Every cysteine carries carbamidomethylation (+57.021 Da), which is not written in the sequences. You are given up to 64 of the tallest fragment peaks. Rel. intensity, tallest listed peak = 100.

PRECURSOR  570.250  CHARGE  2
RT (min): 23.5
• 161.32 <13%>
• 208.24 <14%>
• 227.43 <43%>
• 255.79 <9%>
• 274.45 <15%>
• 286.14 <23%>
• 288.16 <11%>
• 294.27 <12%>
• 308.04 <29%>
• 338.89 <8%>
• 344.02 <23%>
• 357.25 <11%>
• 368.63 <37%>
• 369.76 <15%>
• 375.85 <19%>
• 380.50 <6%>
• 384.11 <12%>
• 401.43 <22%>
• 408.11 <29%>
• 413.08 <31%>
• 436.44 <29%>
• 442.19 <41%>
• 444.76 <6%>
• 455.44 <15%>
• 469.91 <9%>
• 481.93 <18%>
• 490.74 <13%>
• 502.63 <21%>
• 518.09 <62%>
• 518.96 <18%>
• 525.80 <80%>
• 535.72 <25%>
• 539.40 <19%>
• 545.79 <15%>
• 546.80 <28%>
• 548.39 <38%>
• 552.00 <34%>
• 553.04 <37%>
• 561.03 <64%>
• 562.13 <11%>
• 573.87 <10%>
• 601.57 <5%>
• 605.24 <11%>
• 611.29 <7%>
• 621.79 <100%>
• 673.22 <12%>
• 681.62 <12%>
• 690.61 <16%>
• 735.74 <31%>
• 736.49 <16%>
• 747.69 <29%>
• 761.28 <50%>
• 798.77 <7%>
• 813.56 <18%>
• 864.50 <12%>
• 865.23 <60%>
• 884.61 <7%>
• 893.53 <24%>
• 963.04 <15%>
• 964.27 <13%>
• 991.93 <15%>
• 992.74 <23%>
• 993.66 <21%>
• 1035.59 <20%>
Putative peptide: M[Oxidation]MPFVNEQQ
Estimated confidence: 70%
Alternative assignments: MM[Oxidation]PFVNEQQ (25%)
Protein match: Ketol-acid reductoisomerase (NADP(+)) (ilvC, A0A2T5IKW6); Protein's organism: Trichococcus patagoniensis; Observed mass: 1138.485 Da
Assignments, taking the likeliest candidate:
518.09	y4
375.85	b3
865.23	b7
561.03	precursor-H2O 2+
518.96	y4 M+1

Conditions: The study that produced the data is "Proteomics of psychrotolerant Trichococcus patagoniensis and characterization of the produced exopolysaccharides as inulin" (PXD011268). Sample from Trichococcus patagoniensis. Recorded for this sample: strain: DSM 18806T; material: cells; treatment: growth at 0 °C; extract: French press lysate, in-gel tryptic digest; fraction: gel slice c. Digestion enzyme: trypsin. Recorded with CID fragmentation (instrument: LTQ Orbitrap). Expect fragment mass errors of up to 0.5 m/z.